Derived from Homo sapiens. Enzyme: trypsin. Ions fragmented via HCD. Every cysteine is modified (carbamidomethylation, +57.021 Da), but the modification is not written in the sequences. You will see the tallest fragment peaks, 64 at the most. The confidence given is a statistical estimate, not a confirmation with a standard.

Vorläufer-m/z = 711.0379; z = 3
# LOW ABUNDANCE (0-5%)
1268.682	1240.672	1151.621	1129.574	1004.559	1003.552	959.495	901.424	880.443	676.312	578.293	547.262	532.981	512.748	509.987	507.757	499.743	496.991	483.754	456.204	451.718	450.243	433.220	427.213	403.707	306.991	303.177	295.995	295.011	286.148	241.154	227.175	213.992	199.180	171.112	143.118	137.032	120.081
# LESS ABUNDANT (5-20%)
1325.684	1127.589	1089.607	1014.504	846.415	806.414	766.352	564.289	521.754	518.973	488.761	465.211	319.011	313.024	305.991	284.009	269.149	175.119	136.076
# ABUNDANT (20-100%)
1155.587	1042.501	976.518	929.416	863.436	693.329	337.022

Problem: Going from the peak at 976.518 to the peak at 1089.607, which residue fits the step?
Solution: Spacing 113.089 -> leucine or isoleucine (L/I), residue mass 113.084.

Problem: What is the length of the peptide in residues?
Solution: 17 residues.

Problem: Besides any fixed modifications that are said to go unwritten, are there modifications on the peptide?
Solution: The answer is no.

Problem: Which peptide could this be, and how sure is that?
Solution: FRETTMYLIIGLENFQR
Confidence: almost certain, 99%

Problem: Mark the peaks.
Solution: y7 at 863.436, b8 at 1042.501, y8 at 976.518, b9 at 1155.587, b7 at 929.416, y5 at 693.329, y6 at 806.414, y4 at 564.289, Y immonium at 136.076, b6 at 766.352, b8++ at 521.754, a9 at 1127.589, y9 at 1089.607, y1 at 175.119, a8 at 1014.504, y7-NH3 at 846.415, b7++ at 465.211, y8++ at 488.761, b11 at 1325.684, y3 at 450.243, internal LI-CO at 199.180, y8-NH3 at 959.495, y2 at 303.177, y5-NH3 at 676.312, b7-H2O++ at 456.204, internal IG at 171.112, b10 at 1268.682, y4-NH3 at 547.262, F immonium at 120.081, internal LI at 227.175, a7 at 901.424, b9++ at 578.293, b8-H2O++ at 512.748, y2-NH3 at 286.148, internal IG-CO at 143.118, y6++ at 403.707, a10 at 1240.672, b3 at 433.220

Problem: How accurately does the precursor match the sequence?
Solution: theoretical_mz=711.0383; error=-0.6 ppm.

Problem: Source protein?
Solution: Ubiquitin carboxyl-terminal hydrolase 25 (USP25, Q9UHP3), residues 874 to 890.

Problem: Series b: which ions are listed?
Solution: b3, b6, b7, b8, b9, b10 and b11.